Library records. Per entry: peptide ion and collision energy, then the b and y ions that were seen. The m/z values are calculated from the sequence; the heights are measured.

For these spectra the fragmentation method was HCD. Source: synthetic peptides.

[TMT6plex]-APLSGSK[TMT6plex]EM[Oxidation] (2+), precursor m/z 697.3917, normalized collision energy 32
166.053:40 y1
301.207:1000 b1
398.260:30 b2
511.344:110 b3
547.292:120 y8(2+)
550.347:100 b7(2+)
598.376:80 b4
614.869:310 b8(2+)
655.398:30 b5
739.386:30 y4
742.430:30 b6
796.407:50 y5
883.439:100 y6
996.523:20 y7
1093.576:400 y8

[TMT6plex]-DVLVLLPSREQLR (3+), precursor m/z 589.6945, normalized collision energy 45
175.119:360 y1
288.203:30 y2
345.197:320 b1
416.262:210 y3
443.249:60 y7(2+)
444.266:500 b2
499.791:20 y8(2+)
545.304:70 y4
557.350:1000 b3
605.867:20 y10(2+)
611.890:10 b9(2+)
656.418:680 b4
662.409:50 y11(2+)
711.943:60 y12(2+)
769.502:180 b5
882.586:20 b6
885.490:70 y7
998.574:20 y8
1111.658:20 y9
1210.727:10 y10

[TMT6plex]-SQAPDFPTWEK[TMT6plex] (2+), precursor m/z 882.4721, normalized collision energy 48
317.202:1000 b1
376.276:310 y1
445.261:840 b2
505.318:120 y2
516.298:230 b3
613.351:10 b4
691.398:50 y3
728.378:230 b5
792.445:30 y4
875.446:20 b6
889.498:30 y5

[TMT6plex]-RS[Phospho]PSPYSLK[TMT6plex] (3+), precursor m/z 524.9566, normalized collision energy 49
193.639:710 b1(2+)
277.138:410 b2(2+)
376.276:1000 y1
386.271:220 b1
489.360:430 y2
576.392:770 y3
739.455:260 y4
836.508:160 y5
923.540:40 y6
1020.593:20 y7

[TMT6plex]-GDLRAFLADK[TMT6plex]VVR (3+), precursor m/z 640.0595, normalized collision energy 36
175.119:400 y1
336.206:133 b4(2+)
365.760:333 y4(2+)
402.219:1000 b2
594.832:267 b9(2+)
730.514:133 y4
758.980:733 y11(2+)
872.530:133 b12(2+)

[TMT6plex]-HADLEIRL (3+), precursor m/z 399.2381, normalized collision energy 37
184.118:420 b1(2+)
219.637:90 b2(2+)
277.150:620 b3(2+)
288.203:430 y2
333.692:20 b4(2+)
367.229:1000 b1
401.287:410 y3
438.266:120 b2
530.330:420 y4
553.293:430 b3
643.414:130 y5
666.377:20 b4
758.441:70 y6
795.420:10 b5
829.478:10 y7

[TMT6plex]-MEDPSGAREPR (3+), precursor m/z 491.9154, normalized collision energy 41
175.119:340 y1
272.172:930 y2
314.680:10 y5(2+)
343.191:30 y6(2+)
361.211:170 b1
386.707:30 y7(2+)
401.214:40 y3
435.233:680 y8(2+)
490.253:270 b2
537.266:50 b8(2+)
601.787:10 b9(2+)
605.280:1000 b3
685.374:20 y6
702.333:10 b4
772.406:30 y7
789.365:20 b5
846.386:30 b6
869.459:30 y8
917.424:20 b7

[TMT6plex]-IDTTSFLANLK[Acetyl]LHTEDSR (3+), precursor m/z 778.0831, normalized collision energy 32
175.119:50 y1
262.151:1000 y2
372.667:150 y6(2+)
377.178:40 y3
429.209:60 y7(2+)
458.281:80 b2
506.221:100 y4
514.262:150 y8(2+)
607.268:250 y5
627.826:130 y10(2+)
660.377:70 b4
663.344:90 y11(2+)
744.327:580 y6
747.409:250 b5
857.411:470 y7
863.490:70 b13(2+)
894.477:540 b6
1007.561:220 b7
1027.517:460 y8
1036.049:460 b16(2+)
1078.598:190 b8
1079.565:130 b17(2+)
1140.601:130 y9
1192.641:180 b9
1254.644:190 y10
1325.681:90 y11

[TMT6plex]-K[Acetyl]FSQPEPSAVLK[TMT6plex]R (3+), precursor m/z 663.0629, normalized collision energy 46
175.119:370 y1
200.642:50 b1(2+)
266.692:20 y2(2+)
274.176:10 b2(2+)
317.692:100 b3(2+)
323.234:20 y3(2+)
372.768:10 y4(2+)
400.276:1000 b1
408.287:20 y5(2+)
500.329:200 y7(2+)
532.377:40 y2
547.344:420 b2
613.377:30 y9(2+)
634.376:270 b3
645.461:40 y3
762.435:290 b4
815.566:30 y5
902.598:30 y6
988.530:40 b6
999.651:190 y7
1128.694:10 y8
1225.747:60 y9

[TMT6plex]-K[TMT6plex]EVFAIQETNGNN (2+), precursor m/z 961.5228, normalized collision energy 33
133.061:94 y1
247.104:125 y2
304.125:83 y3
418.168:83 y4
519.216:94 y5
573.868:750 b6(2+)
587.428:219 b1
637.897:1000 b7(2+)
648.258:31 y6
702.419:979 b8(2+)
716.471:302 b2
752.942:469 b9(2+)
776.317:31 y7
809.964:365 b10(2+)
815.539:323 b3
838.475:271 b11(2+)
895.496:260 b12(2+)
962.608:406 b4
1033.645:740 b5
1146.729:594 b6
1274.787:313 b7
1403.830:219 b8
1504.878:42 b9
1618.921:42 b10

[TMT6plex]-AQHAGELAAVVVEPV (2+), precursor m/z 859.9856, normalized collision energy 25
118.086:20 y1
215.139:370 y2
344.182:40 y3
468.759:40 b7(2+)
504.277:130 b8(2+)
539.796:630 b9(2+)
542.318:10 y5
566.325:10 b3
589.330:1000 b10(2+)
637.362:10 b4
638.864:890 b11(2+)
688.398:330 b12(2+)
752.920:430 b13(2+)
801.446:10 b14(2+)
823.426:10 b6
936.510:20 b7
1007.547:30 b8
1078.584:40 b9
1177.653:70 b10
1276.721:60 b11
1375.790:60 b12
1504.832:130 b13

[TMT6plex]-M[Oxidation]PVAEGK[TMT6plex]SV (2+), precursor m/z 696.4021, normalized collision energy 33
377.206:1000 b1
474.258:10 b2
508.303:130 y8(2+)
573.327:70 b3
594.347:130 b7(2+)
619.398:270 y4
637.863:110 b8(2+)
644.364:50 b4
748.440:130 y5
773.406:80 b5
819.477:180 y6
918.546:30 y7
1015.599:830 y8

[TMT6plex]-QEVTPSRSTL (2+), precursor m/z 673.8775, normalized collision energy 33
132.102:30 y1
233.150:140 y2
320.182:30 y3
358.229:470 b1
487.271:560 b2
514.290:610 b7(2+)
557.806:210 b8(2+)
586.340:480 b3
608.330:370 b9(2+)
660.367:350 y6
687.387:1000 b4
761.415:310 y7
860.484:380 y8
871.472:130 b6
989.526:370 y9

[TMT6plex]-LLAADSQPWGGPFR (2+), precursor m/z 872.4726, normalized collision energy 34
175.119:260 y1
343.254:1000 b1
419.240:50 y3
456.338:570 b2
476.262:50 y4
516.257:120 y9(2+)
527.375:420 b3
533.283:100 y5
598.413:180 b4
713.440:740 b5
719.362:20 y6
816.415:520 y7
928.530:440 b7
944.474:70 y8
1031.506:790 y9
1146.533:170 y10
1211.662:50 b9
1217.570:270 y11
1268.684:60 b10
1288.607:360 y12
1325.705:60 b11
1401.691:400 y13
1569.826:40 b13